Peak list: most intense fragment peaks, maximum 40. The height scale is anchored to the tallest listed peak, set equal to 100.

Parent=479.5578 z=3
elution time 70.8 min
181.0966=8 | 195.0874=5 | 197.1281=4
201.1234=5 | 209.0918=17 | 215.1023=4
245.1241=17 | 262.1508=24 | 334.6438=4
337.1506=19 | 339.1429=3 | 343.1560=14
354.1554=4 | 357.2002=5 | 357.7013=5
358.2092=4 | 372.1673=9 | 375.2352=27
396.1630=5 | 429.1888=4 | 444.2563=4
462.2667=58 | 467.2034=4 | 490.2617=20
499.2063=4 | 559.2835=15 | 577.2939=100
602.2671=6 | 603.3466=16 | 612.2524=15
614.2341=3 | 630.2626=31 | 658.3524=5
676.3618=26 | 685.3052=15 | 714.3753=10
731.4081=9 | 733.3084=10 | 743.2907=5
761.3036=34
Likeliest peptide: FSHGGSGMVDSISR
Conf.: almost certain, 99%
Not ruled out: nothing close
Calculated mass: 1435.6514 Da
Matched intensity: 72%
Protein match: Bacteriochlorophyll a protein (fmoA, Q46393)
Residues: 225-238
Organism: Chlorobaculum tepidum
Order not shown by the fragments: F1-H3, G5-G7, S13-R14
Peak identities: 262.1508 is y2, 375.2352 is y3, 462.2667 is y4, 577.2939 is y5, 676.3618 is y6, 372.1673 is b3, 429.1888 is b4, 630.2626 is b7, 761.3036 is b8, 245.1241 is y2-NH3, 358.2092 is y3-NH3, 444.2563 is y4-H2O, 559.2835 is y5-H2O, 658.3524 is y6-H2O, 354.1554 is b3-H2O, 612.2524 is b7-H2O, 743.2907 is b8-H2O, 602.2671 is a7, 733.3084 is a8, 195.0874 is int. HG, 201.1234 is int. SI, 215.1023 is int. VD, 339.1429 is int. SHGG

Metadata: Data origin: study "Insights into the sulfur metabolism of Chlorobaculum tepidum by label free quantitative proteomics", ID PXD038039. The sample material stems from Chlorobaculum tepidum TLS. Sample details: material: whole cell lysate; time: 20 hours post incubation. Digestion of the proteins employed trypsin. Fragmentation by HCD.